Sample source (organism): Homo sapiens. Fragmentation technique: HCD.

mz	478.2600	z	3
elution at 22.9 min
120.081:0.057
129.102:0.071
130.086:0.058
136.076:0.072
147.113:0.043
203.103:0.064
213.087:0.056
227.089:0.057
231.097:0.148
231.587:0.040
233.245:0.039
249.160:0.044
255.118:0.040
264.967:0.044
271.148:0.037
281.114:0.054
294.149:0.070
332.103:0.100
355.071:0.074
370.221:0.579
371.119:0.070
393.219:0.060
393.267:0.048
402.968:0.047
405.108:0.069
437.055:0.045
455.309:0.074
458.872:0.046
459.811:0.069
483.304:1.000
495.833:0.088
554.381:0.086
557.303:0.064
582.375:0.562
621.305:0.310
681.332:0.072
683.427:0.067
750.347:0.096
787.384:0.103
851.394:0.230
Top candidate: RNVLVTENNVM[Oxidation]K - 99%
Mods: oxidation on M11; Molecular formula: C59H105N19O20S; Calculated mass: 1431.7504 Da; Share of listed intensity explained: 74%; Cleavages seen: 9 of 11; Protein's organism: Homo sapiens; Observed mass: 1431.758 Da
Annotation: b4 = 483.304, b3 = 370.221, b5 = 582.375, y5 = 621.305, y7 = 851.394, internal TE = 231.097, y6 = 750.347, a5 = 554.381, a4 = 455.309, y1-H2O = 129.102, y2 = 294.149, b6 = 683.427, y5-CH4SO = 557.303, internal TE-CO = 203.103, y3 = 393.219, y1-NH3 = 130.086, internal TE-H2O = 213.087, y1 = 147.113, b2 = 271.148